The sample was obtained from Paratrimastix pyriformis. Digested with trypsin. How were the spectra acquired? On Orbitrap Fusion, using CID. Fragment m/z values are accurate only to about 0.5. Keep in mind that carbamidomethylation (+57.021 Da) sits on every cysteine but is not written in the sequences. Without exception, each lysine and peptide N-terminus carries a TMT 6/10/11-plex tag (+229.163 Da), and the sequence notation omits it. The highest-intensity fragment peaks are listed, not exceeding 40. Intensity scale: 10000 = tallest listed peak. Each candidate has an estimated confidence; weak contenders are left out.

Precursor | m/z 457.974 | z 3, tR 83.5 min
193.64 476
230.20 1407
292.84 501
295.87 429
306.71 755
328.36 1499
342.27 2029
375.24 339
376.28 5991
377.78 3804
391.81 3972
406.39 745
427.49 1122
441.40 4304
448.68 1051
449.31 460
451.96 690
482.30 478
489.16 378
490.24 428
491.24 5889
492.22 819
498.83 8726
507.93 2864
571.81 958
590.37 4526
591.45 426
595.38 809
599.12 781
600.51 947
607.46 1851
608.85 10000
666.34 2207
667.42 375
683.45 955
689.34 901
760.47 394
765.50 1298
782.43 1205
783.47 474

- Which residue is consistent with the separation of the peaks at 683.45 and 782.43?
  A residue mass of 99.07, that of valine (V), matches the observed gap of 98.98.

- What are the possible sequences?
  RLLAVVDK [99%]

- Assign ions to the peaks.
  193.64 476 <b1^2+>
230.20 1407 <?>
292.84 501 <?>
295.87 429 <y3^2+>
306.71 755 <b3^2+>
328.36 1499 <?>
342.27 2029 <b4^2+>
375.24 339 <?>
376.28 5991 <y1>
377.78 3804 <?>
391.81 3972 <b5^2+>
406.39 745 <?>
427.49 1122 <?>
441.40 4304 <b6^2+>
448.68 1051 <?>
449.31 460 <?>
451.96 690 <parent-H2O^3+>
482.30 478 <b2-NH3>
489.16 378 <?>
490.24 428 <?>
491.24 5889 <y2>
492.22 819 <y2 M+1>
498.83 8726 <b7^2+>
507.93 2864 <?>
571.81 958 <?>
590.37 4526 <y3>
591.45 426 <y3 M+1>
595.38 809 <b3-NH3>
599.12 781 <?>
600.51 947 <?>
607.46 1851 <?>
608.85 10000 <?>
666.34 2207 <?>
667.42 375 <?>
683.45 955 <b4>
689.34 901 <y4>
760.47 394 <y5>
765.50 1298 <b5-NH3>
782.43 1205 <b5>
783.47 474 <b5 M+1>